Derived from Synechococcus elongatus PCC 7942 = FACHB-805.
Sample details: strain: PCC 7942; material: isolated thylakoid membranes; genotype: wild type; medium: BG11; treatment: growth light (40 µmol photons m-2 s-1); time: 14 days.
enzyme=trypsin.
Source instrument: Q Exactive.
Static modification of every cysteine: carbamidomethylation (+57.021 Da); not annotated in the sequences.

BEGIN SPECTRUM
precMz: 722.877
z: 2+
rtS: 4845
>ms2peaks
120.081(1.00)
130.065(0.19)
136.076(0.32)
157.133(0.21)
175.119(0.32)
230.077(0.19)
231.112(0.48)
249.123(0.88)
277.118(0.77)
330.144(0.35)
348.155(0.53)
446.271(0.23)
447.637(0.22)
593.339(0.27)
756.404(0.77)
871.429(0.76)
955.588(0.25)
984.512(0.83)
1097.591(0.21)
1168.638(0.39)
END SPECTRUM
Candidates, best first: {"EFALLDYFGLTR": 0.99}
Modified residues: none | Explained intensity: 83% | Backbone bonds with an ion: 8 of 11 | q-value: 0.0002 | Observed mass: 1443.739 Da | Order not shown by the fragments: E1-F2, G9-T11
Marked peaks:
120.081: F immonium
136.076: Y immonium
175.119: y1
249.123: a2
277.118: b2
330.144: b3-H2O
348.155: b3
446.271: y4
593.339: y5
756.404: y6
871.429: y7
984.512: y8
1097.591: y9
1168.638: y10